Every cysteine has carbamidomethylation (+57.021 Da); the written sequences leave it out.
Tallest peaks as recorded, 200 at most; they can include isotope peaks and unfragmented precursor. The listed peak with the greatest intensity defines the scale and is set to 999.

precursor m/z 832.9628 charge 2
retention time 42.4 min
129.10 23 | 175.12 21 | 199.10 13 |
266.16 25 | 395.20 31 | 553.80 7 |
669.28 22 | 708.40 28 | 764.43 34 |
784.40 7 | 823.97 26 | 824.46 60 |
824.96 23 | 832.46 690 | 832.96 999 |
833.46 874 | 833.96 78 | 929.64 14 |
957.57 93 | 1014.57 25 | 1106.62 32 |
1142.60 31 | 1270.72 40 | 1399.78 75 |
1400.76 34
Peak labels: 175.12 y1 +R, 1014.57 y10, 1270.72 y12 +KQ, 1399.78 y13 +E, 764.43 y14²⁺ +K, 266.16 b2 +HK, 395.20 b3 +E, 823.97 prec-H2O²⁺, 824.46 prec-NH3²⁺, 832.96 prec²⁺, 824.96 prec-NH3²⁺ isotope, 833.46 prec²⁺ isotope, 833.96 prec²⁺ 2nd isotope
Hits:
1. HKEKQQSLLQGAAAR	90%
Modifications: none
Elemental formula: C70H121N25O22
Calculated monoisotopic mass: 1663.9118 Da
Precursor mass error: -0.5 ppm
Intensity explained: 70%
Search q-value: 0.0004
From protein: Ribosome hibernation promoting factor (hpf, P0A147)
Residues: 88-102
Measured neutral mass: 1663.911 Da

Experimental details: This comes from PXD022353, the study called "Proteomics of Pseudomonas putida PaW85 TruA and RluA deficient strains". The sample analysed here came from Pseudomonas putida KT2440. The sample: strain: PaW85 (KT2440 isogenic); material: whole cells; genotype: wild type; medium: M9 glucose + casamino acids; time: mid-log phase. Enzyme used for proteolysis: trypsin. What were the spectra measured on? LTQ Orbitrap XL.